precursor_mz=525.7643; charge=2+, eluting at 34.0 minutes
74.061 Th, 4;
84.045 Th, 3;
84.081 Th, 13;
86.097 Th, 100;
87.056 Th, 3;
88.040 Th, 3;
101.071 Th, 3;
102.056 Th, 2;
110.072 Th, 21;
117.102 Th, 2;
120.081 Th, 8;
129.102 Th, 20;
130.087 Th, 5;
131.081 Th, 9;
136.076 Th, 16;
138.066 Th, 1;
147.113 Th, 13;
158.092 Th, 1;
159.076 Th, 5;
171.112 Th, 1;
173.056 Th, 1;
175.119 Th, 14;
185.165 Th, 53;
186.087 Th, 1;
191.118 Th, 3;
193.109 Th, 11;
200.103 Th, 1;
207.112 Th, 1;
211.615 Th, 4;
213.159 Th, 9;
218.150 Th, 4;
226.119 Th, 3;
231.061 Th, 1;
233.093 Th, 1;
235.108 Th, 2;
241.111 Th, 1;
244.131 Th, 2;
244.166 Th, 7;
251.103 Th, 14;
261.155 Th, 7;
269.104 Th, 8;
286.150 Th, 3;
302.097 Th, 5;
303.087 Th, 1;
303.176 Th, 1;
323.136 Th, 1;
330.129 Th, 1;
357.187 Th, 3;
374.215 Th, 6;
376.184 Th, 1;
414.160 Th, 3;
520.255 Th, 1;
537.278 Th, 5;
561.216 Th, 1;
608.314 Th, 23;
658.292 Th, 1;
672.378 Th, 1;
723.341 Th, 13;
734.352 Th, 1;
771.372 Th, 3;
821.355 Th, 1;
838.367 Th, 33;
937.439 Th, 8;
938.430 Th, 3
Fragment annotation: 175.119 (y1) | 303.176 (y2) | 374.215 (y3) | 537.278 (y4) | 608.314 (y5) | 723.341 (y6) | 838.367 (y7) | 937.439 (y8) | 213.159 (b2) | 158.092 (y1-NH3) | 286.150 (y2-NH3) | 357.187 (y3-NH3) | 520.255 (y4-NH3) | 185.165 (a2) | 200.103 (internal AQ) | 207.112 (internal AY-CO) | 231.061 (internal DD) | 235.108 (internal AY) | 302.097 (internal DDA) | 330.129 (internal VDD) | 84.045 (immonium Q-NH3) | 86.097 (immonium L/I) | 88.040 (immonium D) | 101.071 (immonium Q) | 136.076 (immonium Y) | 938.430 (y8 M+1)
Match: IVDDAYAQR, probability 0.99
PTMs: none
Calculated monoisotopic mass: 1049.5142 Da
Mass error: -0.1 ppm
Share of listed intensity explained: 62%
Backbone bonds with an ion: 8 of 8
Neutral mass: 1049.514 Da
Order not shown by the fragments: none

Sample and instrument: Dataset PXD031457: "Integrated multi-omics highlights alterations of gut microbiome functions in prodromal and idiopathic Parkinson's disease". Fecal proteins reduced (DTT), alkylated (iodoacetamide), SP3 bead clean-up, trypsin digestion, two peptide elution fractions; nanoLC on Acclaim PepMap C18 coupled via TriVersa NanoMate to Q Exactive HF, full MS 350-1550 m/z at 120,000 resolution, label-free. Experimental condition: organism: human gut metagenome; material: feces. Cleavage enzyme: trypsin. Note that the instrument was Q Exactive HF.